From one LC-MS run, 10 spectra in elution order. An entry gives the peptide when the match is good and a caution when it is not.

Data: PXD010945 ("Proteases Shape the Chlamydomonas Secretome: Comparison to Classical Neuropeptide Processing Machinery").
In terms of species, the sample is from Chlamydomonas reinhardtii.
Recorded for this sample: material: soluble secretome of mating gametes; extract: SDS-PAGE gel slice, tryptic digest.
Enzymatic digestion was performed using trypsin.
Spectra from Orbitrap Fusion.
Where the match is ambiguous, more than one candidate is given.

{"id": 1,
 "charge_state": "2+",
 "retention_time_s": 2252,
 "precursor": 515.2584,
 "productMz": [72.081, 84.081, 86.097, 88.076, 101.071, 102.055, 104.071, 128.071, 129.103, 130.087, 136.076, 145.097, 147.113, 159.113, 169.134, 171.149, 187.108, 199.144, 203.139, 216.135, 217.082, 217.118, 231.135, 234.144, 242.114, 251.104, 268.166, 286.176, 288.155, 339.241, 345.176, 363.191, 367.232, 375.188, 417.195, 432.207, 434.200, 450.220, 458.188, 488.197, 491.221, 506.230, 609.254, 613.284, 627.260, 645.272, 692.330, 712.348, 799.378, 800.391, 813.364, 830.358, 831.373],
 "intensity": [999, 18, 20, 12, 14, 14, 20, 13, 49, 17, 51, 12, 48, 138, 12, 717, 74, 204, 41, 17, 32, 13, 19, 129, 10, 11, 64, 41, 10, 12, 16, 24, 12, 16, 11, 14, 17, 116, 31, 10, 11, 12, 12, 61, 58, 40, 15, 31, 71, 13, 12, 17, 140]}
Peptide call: none found

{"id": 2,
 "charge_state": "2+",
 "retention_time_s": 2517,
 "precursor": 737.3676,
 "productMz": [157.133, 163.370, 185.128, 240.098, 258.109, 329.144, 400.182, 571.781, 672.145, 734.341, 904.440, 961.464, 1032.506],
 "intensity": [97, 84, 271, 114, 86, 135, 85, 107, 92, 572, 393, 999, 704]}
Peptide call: unknown

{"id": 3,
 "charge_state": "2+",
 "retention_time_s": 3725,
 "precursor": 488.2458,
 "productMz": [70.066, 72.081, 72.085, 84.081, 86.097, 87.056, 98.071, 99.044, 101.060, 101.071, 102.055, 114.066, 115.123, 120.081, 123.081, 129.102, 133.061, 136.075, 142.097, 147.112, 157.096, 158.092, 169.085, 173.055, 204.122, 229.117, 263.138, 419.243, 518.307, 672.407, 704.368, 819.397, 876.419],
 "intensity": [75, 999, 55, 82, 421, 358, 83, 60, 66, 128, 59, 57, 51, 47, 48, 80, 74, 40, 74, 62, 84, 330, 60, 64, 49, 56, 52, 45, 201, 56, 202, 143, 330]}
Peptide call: not identified

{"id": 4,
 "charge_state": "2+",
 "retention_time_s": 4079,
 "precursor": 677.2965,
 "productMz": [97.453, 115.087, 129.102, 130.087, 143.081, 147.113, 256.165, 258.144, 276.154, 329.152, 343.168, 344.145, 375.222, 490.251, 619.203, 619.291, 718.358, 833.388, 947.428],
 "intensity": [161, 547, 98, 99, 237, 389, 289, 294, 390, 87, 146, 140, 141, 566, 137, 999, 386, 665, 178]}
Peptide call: not identified

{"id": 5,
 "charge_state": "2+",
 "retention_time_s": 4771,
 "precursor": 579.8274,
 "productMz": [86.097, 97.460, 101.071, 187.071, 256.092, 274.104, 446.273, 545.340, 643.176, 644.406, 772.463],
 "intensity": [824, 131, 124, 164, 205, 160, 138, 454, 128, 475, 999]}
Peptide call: no peptide assigned

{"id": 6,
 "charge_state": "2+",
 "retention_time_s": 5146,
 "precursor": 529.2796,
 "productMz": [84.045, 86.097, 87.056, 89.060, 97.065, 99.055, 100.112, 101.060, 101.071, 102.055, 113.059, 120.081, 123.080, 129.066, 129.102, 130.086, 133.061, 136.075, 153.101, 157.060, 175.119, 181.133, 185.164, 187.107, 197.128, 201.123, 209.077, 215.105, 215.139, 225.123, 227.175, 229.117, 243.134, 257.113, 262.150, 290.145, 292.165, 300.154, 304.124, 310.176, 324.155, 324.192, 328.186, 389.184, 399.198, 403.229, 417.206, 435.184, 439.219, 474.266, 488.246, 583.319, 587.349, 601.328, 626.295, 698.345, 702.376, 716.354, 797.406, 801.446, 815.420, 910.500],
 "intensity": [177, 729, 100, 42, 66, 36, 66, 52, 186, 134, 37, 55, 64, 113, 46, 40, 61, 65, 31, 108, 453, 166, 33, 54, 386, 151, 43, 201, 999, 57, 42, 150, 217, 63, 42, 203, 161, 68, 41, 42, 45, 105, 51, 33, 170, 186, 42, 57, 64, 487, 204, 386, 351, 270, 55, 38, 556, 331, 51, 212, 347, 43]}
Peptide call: no reliable match

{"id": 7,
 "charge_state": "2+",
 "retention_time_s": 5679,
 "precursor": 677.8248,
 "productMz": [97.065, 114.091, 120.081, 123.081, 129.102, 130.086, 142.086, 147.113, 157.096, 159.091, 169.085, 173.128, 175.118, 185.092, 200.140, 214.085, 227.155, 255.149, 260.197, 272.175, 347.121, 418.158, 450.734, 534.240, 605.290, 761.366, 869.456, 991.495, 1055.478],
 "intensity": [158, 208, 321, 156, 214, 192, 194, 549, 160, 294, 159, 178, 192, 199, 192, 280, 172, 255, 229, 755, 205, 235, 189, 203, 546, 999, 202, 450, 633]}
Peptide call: not identified

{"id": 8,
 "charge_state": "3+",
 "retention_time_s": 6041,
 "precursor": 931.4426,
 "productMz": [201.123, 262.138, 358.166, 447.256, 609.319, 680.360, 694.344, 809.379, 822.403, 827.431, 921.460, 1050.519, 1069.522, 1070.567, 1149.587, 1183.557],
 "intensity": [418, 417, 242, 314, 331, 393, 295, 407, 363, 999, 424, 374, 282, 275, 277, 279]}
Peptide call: AEGSDAATSVELDPTAQVEVQSLM(ox)EAK
How sure: 60%
Identified fragments:
y6 694.344
y7 822.403
y8 921.460
y9 1050.519
y10 1149.587
y2-NH3 201.123

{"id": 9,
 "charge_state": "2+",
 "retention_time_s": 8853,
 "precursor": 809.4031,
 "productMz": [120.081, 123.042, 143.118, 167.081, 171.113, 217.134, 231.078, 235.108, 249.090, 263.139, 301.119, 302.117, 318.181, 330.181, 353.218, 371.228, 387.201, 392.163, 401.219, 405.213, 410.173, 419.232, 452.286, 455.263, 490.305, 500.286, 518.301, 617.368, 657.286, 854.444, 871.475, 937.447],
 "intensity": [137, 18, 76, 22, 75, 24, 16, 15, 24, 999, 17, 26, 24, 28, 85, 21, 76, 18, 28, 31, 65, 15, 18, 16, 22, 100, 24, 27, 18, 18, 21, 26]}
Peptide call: not identified

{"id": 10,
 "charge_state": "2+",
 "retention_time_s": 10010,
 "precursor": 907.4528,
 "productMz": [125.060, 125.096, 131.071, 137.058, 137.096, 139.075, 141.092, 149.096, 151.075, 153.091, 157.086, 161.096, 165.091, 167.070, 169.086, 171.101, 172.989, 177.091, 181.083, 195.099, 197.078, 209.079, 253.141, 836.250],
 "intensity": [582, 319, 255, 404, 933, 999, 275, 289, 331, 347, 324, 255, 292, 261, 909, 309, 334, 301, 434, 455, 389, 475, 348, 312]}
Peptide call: no reliable match